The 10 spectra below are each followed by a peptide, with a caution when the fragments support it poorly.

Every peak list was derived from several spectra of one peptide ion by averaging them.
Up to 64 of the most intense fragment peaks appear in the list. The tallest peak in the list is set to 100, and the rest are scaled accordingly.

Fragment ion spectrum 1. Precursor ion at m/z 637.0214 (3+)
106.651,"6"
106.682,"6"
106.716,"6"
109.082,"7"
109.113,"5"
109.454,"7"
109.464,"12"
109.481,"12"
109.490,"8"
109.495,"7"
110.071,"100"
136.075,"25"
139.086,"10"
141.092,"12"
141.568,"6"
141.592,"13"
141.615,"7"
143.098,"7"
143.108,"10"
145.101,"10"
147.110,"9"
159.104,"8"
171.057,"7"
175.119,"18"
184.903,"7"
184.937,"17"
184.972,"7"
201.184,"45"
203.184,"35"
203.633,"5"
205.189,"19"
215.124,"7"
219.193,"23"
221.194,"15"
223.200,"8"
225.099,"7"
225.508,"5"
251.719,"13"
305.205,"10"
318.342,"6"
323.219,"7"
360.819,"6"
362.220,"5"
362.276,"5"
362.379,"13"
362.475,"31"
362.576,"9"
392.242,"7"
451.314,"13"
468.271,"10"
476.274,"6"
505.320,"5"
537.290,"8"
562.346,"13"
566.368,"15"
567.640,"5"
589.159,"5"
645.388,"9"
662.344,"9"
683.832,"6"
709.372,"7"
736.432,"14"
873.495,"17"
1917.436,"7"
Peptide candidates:
1) [iTRAQ8plex]-SIGM[Oxidation]IDHVPGMK[iTRAQ8plex] (confidence 98%)
Protein: Thiamine thiazole synthase, chloroplastic (THI1, Q38814)
Order not fixed by the main ion series: I5-V8, P9-M11
Ions assigned: 451.31 = y1, 736.43 = y4, 392.24 = b1, 505.32 = b2, 562.35 = b3, 709.37 = b4, 645.39 = b4-CH4SO, 873.50 = b6-CH4SO, 110.07 = H immonium, 305.21 = intact tag

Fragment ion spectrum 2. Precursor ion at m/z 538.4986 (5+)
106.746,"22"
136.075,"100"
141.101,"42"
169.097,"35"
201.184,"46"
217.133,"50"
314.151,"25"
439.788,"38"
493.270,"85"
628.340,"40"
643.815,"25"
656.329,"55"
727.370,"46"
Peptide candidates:
1) [iTRAQ8plex]-MGYAPFSAPAEEAAISALK[iTRAQ8plex]R (confidence 60%)
Ions assigned: 439.79 = y5 2+, 493.27 = b2, 656.33 = b3, 727.37 = b4, 628.34 = a3, 141.10 = internal AP-CO, 169.10 = internal AP, 136.08 = Y immonium

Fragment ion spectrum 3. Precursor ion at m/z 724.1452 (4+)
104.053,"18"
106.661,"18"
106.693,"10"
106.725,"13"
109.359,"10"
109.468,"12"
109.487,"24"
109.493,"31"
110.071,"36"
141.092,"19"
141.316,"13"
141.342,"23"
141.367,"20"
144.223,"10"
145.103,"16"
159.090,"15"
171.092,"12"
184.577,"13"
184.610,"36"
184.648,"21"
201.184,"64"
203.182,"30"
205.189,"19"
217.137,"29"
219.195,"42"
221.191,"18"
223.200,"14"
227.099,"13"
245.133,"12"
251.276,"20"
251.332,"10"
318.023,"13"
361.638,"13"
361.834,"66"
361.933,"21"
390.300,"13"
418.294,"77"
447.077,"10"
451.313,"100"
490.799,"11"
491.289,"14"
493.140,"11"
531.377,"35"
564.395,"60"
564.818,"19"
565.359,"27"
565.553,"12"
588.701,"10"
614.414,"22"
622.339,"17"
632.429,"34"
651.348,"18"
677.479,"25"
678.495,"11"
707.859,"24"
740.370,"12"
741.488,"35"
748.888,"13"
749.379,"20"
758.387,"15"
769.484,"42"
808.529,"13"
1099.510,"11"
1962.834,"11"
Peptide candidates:
1) [iTRAQ8plex]-IITHPN[Deamidated]FN[Deamidated]GNTLDNDIMLIK[iTRAQ8plex] (confidence 90%)
Order not fixed by the main ion series: P5-N6, G9-N10, L12-I16
Ions assigned: 451.31 = y1, 564.40 = y2, 677.48 = y3, 808.53 = y4, 418.29 = b1, 531.38 = b2, 632.43 = b3, 769.48 = b4, 491.29 = b6 2+, 564.82 = b7 2+, 622.34 = b8 2+, 707.86 = b10 2+, 758.39 = b11 2+, 614.41 = b3-H2O, 749.38 = b11-H2O 2+, 390.30 = a1, 741.49 = a4, 104.05 = M immonium, 110.07 = H immonium

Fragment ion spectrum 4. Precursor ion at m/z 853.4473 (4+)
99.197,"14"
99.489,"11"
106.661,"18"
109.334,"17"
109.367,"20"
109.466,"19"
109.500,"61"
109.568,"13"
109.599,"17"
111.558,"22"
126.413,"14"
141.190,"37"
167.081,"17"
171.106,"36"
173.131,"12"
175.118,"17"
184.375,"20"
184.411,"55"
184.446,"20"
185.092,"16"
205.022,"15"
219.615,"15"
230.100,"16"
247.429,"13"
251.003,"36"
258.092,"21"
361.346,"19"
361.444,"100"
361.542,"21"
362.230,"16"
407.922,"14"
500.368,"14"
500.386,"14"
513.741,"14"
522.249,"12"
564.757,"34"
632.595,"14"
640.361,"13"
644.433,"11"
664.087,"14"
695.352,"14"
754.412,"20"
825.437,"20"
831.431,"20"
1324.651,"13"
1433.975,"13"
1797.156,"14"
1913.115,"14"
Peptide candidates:
1) [iTRAQ8plex]-GTSFGAPC[Carbamidomethyl]LLENVLAEM[Oxidation]VISAVPSIEMVR (confidence 55%)
Ions assigned: 175.12 = y1, 831.43 = y7, 362.23 = b1, 754.41 = b5, 825.44 = b6

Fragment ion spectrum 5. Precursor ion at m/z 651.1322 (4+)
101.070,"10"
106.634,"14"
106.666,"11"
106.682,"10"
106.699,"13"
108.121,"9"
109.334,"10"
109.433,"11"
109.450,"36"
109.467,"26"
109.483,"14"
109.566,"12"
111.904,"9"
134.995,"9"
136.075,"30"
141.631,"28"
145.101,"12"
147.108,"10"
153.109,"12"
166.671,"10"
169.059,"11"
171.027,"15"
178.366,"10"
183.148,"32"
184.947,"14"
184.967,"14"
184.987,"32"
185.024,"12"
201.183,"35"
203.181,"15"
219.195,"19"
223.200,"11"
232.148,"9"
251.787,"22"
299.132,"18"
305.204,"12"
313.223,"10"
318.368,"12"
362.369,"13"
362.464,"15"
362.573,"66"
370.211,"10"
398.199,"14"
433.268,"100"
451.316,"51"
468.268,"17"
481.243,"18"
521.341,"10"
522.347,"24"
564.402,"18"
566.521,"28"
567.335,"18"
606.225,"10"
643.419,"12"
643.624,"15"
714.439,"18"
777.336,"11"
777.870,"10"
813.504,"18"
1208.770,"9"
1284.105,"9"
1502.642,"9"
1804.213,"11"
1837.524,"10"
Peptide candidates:
1) [iTRAQ8plex]-QPIAVPSNVTIALEGQDLK[iTRAQ8plex] (confidence 90%)
Protein: Large ribosomal subunit protein uL6c (RPL6, O23049)
Order not fixed by the main ion series: P2-I3, P6-D17
Ions assigned: 451.32 = y1, 564.40 = y2, 433.27 = b1, 643.42 = b3, 714.44 = b4, 813.50 = b5, 101.07 = Q immonium

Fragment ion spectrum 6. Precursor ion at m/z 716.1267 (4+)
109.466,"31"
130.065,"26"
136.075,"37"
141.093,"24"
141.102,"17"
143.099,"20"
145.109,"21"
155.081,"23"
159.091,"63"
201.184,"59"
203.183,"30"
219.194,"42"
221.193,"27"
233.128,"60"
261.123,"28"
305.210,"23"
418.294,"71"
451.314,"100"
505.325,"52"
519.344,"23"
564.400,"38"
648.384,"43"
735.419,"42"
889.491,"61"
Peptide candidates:
1) [iTRAQ8plex]-LTESPGLINSSPYEDGWM[Oxidation]IK[iTRAQ8plex] (confidence 65%)
2) [iTRAQ8plex]-LTESPGLINSSPYEDGW[Oxidation]MIK[iTRAQ8plex] (confidence 25%)
Ions assigned (first sequence): 451.31 = y1, 564.40 = y2, 418.29 = b1, 519.34 = b2, 648.38 = b3, 735.42 = b4, 889.49 = b6, 155.08 = internal PG, 233.13 = internal PY-CO, 261.12 = internal PY, 136.08 = Y immonium, 159.09 = W immonium, 305.21 = intact tag

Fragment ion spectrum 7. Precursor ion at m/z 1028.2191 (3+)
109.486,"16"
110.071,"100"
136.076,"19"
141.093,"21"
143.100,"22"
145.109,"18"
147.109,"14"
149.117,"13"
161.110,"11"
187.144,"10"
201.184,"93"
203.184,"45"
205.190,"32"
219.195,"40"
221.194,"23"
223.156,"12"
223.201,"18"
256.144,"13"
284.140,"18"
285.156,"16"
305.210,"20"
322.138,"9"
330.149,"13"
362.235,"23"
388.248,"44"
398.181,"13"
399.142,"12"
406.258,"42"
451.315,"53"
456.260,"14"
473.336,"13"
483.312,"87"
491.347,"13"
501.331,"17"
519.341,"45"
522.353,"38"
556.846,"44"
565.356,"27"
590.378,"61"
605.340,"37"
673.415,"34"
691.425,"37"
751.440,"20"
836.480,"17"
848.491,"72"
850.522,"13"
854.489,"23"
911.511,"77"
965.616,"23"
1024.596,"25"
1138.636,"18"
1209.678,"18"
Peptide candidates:
1) [iTRAQ8plex]-TLATYGINAVC[Carbamidomethyl]THLGC[Carbamidomethyl]VVPWNK[iTRAQ8plex] (confidence 99%)
Protein: Cytochrome b6-f complex iron-sulfur subunit, chloroplastic (petC, Q9ZR03)
Order not fixed by the main ion series: V10-V18
Ions assigned: 451.32 = y1, 565.36 = y2, 751.44 = y3, 848.49 = y4, 406.26 = b1, 519.34 = b2, 590.38 = b3, 691.43 = b4, 854.49 = b5, 911.51 = b6, 1024.60 = b7, 1138.64 = b8, 1209.68 = b9, 501.33 = b2-H2O, 673.42 = b4-H2O, 836.48 = b5-H2O, 491.35 = a2, 256.14 = internal PW-CO, 284.14 = internal PW, 285.16 = internal GIN, 322.14 = internal TYG, 398.18 = internal PWN, 399.14 = internal C[Carbamidomethyl]TH, 110.07 = H immonium, 136.08 = Y immonium, 305.21 = intact tag

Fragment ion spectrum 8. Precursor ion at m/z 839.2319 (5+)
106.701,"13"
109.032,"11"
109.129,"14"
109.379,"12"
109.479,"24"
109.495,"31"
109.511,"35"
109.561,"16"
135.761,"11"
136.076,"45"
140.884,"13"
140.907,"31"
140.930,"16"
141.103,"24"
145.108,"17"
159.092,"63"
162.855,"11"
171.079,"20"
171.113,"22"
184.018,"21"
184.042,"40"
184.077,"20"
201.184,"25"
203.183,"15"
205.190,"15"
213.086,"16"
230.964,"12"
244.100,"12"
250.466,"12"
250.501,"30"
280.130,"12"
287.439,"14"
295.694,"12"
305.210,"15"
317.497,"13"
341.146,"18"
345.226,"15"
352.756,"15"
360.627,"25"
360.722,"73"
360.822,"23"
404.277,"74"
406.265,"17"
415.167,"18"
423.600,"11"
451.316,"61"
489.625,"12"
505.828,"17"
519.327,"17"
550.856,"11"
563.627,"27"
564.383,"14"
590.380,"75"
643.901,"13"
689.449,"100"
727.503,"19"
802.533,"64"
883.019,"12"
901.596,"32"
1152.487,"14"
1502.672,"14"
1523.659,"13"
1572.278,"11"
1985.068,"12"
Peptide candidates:
1) [iTRAQ8plex]-TIAVIVLDGWGESAPDQYNC[Carbamidomethyl]IHNAPTPAMDSLK[iTRAQ8plex] (confidence 90%)
Protein: 2,3-bisphosphoglycerate-independent phosphoglycerate mutase 1 (PGM1, O04499)
Order not fixed by the main ion series: I2-A3, L7-L32
Ions assigned: 451.32 = y1, 406.27 = b1, 590.38 = b3, 689.45 = b4, 802.53 = b5, 901.60 = b6, 341.15 = internal PDQ, 415.17 = internal PAMD, 136.08 = Y immonium, 159.09 = W immonium, 305.21 = intact tag

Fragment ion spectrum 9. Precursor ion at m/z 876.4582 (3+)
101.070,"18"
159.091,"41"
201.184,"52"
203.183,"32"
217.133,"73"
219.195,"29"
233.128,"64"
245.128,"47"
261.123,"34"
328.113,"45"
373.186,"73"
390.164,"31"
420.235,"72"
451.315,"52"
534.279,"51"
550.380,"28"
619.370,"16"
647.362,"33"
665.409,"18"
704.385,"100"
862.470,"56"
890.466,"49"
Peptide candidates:
1) [iTRAQ8plex]-N[Deamidated]NLGWPYEPFQVPDDVK[iTRAQ8plex] (confidence 85%)
2) [iTRAQ8plex]-NN[Deamidated]LGWPYEPFQVPDDVK[iTRAQ8plex] (confidence 15%)
Protein: Transketolase-1, chloroplastic (TKL-1, Q8RWV0)
Order not fixed by the main ion series: P6-D14
Ions assigned (first sequence): 451.32 = y1, 550.38 = y2, 665.41 = y3, 420.24 = b1, 534.28 = b2, 647.36 = b3, 704.39 = b4, 890.47 = b5, 619.37 = a3, 862.47 = a5, 217.13 = internal PF-CO, 233.13 = internal PY-CO, 245.13 = internal PF, 261.12 = internal PY, 328.11 = internal PDD, 373.19 = internal PFQ, 390.16 = internal PYE, 101.07 = Q immonium, 159.09 = W immonium

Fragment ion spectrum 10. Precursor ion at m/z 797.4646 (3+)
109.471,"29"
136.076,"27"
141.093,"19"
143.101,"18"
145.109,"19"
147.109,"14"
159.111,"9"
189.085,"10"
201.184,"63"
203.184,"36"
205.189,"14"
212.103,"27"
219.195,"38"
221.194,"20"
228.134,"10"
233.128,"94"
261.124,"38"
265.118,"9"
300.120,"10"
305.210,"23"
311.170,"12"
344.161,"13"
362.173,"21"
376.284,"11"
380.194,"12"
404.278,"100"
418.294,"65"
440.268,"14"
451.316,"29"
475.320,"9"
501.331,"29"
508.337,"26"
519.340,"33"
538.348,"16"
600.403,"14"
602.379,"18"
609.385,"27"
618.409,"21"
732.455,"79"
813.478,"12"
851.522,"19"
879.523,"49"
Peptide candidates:
1) [iTRAQ8plex]-LTVNFVLPYTSELTGK[iTRAQ8plex] (confidence 99%)
Protein: ATP synthase subunit delta', mitochondrial (At5g47030, Q96252)
Order not fixed by the main ion series: V6-S11, E12-L13
Ions assigned: 451.32 = y1, 508.34 = y2, 609.39 = y3, 851.52 = y5, 418.29 = b1, 519.34 = b2, 618.41 = b3, 732.46 = b4, 879.52 = b5, 501.33 = b2-H2O, 600.40 = b3-H2O, 344.16 = internal PYT-H2O, 362.17 = internal PYT, 136.08 = Y immonium, 305.21 = intact tag

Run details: Material from Arabidopsis thaliana was analysed. Fragment ions were generated by HCD.